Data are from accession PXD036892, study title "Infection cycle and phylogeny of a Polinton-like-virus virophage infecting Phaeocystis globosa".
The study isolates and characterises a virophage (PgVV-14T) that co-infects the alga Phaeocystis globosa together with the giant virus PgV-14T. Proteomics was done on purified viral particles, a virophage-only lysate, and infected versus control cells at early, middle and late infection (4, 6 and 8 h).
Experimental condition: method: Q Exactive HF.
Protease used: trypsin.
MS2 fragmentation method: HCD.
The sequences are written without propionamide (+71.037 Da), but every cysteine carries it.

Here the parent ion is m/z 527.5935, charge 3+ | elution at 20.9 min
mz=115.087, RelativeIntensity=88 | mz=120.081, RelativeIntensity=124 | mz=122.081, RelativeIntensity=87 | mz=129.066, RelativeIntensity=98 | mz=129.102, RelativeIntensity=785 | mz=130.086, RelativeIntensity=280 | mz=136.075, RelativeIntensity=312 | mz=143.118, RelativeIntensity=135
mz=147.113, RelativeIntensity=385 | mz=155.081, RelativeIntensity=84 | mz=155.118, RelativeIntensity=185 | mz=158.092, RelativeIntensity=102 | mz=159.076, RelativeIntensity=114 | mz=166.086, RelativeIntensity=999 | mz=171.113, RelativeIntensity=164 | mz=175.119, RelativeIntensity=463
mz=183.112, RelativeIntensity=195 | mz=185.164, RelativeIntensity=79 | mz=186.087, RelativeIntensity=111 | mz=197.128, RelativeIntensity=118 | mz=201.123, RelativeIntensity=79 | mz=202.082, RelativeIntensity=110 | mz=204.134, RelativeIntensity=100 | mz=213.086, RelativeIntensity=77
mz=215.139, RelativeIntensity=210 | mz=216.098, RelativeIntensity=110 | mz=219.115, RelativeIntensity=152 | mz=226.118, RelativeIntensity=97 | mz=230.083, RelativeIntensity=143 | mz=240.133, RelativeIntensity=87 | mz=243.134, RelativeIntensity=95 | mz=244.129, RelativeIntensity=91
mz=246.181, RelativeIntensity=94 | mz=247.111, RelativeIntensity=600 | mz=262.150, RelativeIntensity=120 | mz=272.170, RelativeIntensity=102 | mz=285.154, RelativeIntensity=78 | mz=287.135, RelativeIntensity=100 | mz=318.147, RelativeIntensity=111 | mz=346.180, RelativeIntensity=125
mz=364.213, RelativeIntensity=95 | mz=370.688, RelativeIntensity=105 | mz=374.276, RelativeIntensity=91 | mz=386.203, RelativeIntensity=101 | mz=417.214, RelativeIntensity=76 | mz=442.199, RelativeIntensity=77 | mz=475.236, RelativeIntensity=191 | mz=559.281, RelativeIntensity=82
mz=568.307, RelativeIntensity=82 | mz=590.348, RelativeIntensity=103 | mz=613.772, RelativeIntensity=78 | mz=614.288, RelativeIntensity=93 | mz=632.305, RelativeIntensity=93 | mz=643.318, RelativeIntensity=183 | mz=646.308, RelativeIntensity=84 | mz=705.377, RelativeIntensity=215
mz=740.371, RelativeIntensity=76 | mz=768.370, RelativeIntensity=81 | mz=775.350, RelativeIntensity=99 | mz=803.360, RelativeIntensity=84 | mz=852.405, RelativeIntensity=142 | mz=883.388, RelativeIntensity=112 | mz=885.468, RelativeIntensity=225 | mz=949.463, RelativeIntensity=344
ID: VM(ox)VANTPM(ox)DTDKVK - 99%
PTMs: oxidation on M2 and oxidation on M8
Mass error: +0.1 ppm
Backbone bonds with an ion: 10 of 13
From protein: CCT-beta (PANT1444_LOCUS19259, A0A7S0NE50)
Annotation: 147.113 = y1; 246.181 = y2; 374.276 = y3; 590.348 = y5; 705.377 = y6; 852.405 = y7; 949.463 = y8; 475.236 = y8^2; 247.111 = b2; 346.180 = b3; 417.214 = b4; 632.305 = b6; 129.102 = y1-H2O; 130.086 = y1-NH3; 885.468 = y8-CH4SO; 183.112 = b2-CH4SO; 568.307 = b6-CH4SO; 219.115 = a2; 285.154 = int VAN; 287.135 = int ANT; 318.147 = int M(ox)VA; 386.203 = int VANT